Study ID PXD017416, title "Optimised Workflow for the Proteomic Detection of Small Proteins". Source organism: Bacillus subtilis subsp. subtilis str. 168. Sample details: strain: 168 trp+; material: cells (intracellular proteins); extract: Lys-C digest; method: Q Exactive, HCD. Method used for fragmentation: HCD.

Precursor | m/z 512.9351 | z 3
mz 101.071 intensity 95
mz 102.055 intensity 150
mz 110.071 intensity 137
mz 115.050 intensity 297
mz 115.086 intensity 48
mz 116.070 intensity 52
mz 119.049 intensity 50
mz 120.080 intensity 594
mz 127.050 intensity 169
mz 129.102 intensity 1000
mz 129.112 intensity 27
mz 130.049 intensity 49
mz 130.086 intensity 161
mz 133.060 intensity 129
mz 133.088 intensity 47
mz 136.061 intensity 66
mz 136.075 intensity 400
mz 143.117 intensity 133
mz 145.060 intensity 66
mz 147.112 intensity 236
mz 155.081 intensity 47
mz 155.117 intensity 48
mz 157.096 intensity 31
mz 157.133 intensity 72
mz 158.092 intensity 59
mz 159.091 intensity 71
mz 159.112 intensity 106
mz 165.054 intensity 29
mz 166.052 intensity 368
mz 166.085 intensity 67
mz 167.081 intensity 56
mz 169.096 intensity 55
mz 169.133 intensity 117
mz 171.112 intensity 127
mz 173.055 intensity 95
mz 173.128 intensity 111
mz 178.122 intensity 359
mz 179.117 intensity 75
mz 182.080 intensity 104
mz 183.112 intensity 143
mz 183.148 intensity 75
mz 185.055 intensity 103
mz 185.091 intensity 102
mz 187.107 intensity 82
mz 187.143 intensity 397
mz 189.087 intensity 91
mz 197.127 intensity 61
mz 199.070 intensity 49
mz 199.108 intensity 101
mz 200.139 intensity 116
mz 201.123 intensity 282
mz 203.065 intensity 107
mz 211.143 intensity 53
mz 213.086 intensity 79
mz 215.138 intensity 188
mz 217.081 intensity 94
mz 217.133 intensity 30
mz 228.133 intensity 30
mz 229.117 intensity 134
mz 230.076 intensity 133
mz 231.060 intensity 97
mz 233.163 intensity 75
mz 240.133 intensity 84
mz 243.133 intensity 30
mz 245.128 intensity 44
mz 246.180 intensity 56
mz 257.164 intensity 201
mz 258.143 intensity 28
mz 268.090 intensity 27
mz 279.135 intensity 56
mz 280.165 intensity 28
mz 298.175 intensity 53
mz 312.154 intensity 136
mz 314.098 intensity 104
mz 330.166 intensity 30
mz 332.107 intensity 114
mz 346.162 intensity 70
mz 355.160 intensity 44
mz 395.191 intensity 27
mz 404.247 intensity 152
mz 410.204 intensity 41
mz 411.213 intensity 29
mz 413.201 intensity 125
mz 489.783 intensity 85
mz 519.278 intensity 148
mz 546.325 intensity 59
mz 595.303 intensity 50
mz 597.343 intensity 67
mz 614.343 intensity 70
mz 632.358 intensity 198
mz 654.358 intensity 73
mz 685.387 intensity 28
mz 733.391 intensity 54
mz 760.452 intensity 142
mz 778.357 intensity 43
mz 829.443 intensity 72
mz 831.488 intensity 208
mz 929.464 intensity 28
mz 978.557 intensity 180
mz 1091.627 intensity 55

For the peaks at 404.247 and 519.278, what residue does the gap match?
The separation is 115.031, consistent with aspartate (D) at residue mass 115.027.

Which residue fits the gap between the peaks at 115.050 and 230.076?
Delta = 115.026; match: aspartate (D) (residue mass 115.027).

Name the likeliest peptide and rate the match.
GGDDTLFAKIDGTVK
Conf.: 0.99

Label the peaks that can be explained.
147.112: y1, 246.180: y2, 404.247: y4, 519.278: y5, 632.358: y6, 760.452: y7, 831.488: y8, 978.557: y9, 489.783: y9^2, 546.325: y10^2, 654.358: y12^2, 115.050: b2, 230.076: b3, 129.102: y1-H2O, 130.086: y1-NH3, 614.343: y6-H2O, 240.133: int. GTV-H2O, 258.143: int. GTV, 312.154: int. DTL-H2O, 314.098: int. DDT-H2O, 330.166: int. DTL, 332.107: int. DDT, 120.080: imm(F)

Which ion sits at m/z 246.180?
The m/z 246.180 peak is y2, meaning the last 2 residues (VK), charge 1+.

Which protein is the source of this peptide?
Large ribosomal subunit protein bL27 (rpmA, P05657), residues 62 to 76.